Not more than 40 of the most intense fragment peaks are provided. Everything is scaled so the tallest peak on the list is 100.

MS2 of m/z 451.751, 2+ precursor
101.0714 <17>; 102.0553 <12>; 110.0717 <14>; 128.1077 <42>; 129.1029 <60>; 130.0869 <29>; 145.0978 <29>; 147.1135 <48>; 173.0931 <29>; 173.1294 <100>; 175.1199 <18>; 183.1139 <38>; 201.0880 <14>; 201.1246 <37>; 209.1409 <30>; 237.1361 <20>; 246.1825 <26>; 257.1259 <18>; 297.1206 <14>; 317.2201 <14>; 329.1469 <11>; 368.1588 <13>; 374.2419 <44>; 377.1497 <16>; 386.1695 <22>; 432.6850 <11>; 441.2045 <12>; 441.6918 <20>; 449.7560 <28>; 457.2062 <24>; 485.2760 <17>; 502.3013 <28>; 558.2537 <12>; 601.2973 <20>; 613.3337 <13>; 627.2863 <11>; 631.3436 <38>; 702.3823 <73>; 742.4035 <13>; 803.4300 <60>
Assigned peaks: 147.1135 = y1 | 246.1825 = y2 | 317.2201 = y3 | 374.2419 = y4 | 502.3013 = y5 | 631.3436 = y6 | 702.3823 = y7 | 803.4300 = y8 | 201.1246 = b2 | 129.1029 = y1-H2O | 130.0869 = y1-NH3 | 485.2760 = y5-NH3 | 613.3337 = y6-H2O | 183.1139 = b2-H2O | 173.1294 = a2 | 145.0978 = int TA-CO | 173.0931 = int TA | 201.0880 = int AE | 257.1259 = int QGA | 329.1469 = int AEQ | 386.1695 = int AEQG | 101.0714 = immonium Q | 102.0553 = immonium E
Top hit: VTAEQGAVK (firm, 99%)
Molecular formula: C38H67N11O14
Calculated monoisotopic mass: 901.4869 Da
Share of listed intensity explained: 71%
Bonds covered: 8 of 8
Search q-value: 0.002
Measured neutral mass: 901.487 Da
Order not shown by the fragments: none

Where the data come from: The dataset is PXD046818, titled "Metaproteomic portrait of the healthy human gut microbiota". The sample: organism: human gut metagenome; material: feces; clinical group: healthy. Protein digestion was performed with trypsin. MS/MS on orbitrap, fragmentation by HCD.